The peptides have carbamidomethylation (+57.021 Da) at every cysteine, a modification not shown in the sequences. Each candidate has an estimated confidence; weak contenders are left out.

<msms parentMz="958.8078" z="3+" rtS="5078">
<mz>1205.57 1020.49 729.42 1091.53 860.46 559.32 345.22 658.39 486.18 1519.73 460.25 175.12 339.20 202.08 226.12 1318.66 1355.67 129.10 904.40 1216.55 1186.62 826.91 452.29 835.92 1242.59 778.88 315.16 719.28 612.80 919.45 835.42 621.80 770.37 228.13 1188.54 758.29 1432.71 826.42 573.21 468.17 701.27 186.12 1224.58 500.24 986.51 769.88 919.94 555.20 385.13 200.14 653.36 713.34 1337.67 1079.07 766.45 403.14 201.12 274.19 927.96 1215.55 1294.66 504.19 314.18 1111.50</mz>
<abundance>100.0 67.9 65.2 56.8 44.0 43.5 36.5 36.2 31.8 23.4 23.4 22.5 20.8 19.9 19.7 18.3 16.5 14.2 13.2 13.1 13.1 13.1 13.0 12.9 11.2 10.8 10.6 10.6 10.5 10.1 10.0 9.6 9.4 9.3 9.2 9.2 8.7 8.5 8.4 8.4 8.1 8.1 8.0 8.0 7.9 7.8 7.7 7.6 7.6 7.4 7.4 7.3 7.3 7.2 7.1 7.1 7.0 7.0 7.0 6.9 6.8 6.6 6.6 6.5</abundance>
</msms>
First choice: EGTDTSQGKPQLISNINACMAVVDAVR
Conf.: 99%
Not ruled out: -
PTMs: only the fixed ones; Chemical formula: C118H200N36O43S2; Bonds covered: 19 of 26; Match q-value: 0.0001; Neutral mass: 2873.402 Da
Interpreted peaks: 175.12 y1 +R; 274.19 y2 +V; 345.22 y3 +A; 460.25 y4 +D; 559.32 y5 +V; 658.39 y6 +V; 729.42 y7 +A; 860.46 y8 +M; 1020.49 y9 +C; 1091.53 y10 +A; 1205.57 y11 +N; 1318.66 y12 +I; 1432.71 y13 +N; 1519.73 y14 +S; 403.14 b4; 504.19 b5 +T; 719.28 b7 +SQ; 904.40 b9 +GK; 1242.59 b12 +PQL; 621.80 b12++; 1355.67 b13 +I; 778.88 b15++ +SN; 835.42 b16++ +I; 927.96 b18++ +NA; 1188.54 y11-NH3; 385.13 b4-H2O; 486.18 b5-H2O; 573.21 b6-H2O; 701.27 b7-H2O; 758.29 b8-H2O; 1111.50 b11-H2O; 1224.58 b12-H2O; 612.80 b12-H2O++; 1337.67 b13-H2O; 713.34 b14-NH3++; 769.88 b15-H2O++; 826.42 b16-H2O++; 826.91 b16-NH3++; 919.45 b18-NH3++; 186.12 internal GK; 200.14 internal NI-CO; 201.12 internal IS; 202.08 internal SN; 226.12 internal PQ; 228.13 internal NI; 314.18 internal QGK; 315.16 internal ISN; 339.20 internal PQL; 452.29 internal PQLI; 653.36 internal PQLISN; 770.37 b15-H2O++ iso1

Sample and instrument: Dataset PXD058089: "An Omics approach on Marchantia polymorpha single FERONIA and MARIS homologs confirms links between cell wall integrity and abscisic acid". Species of origin: Marchantia polymorpha. Sample details: run type: fraction series; material: thallus with rhizoids; pooled conditions: Tak-1, Tak-2, Mpfer-1, Mpmri-1; extract: strong cation exchange fractionation; fraction: SCX fraction 6. Proteolysis: trypsin. Note that the data were acquired on Q Exactive Plus with HCD fragmentation.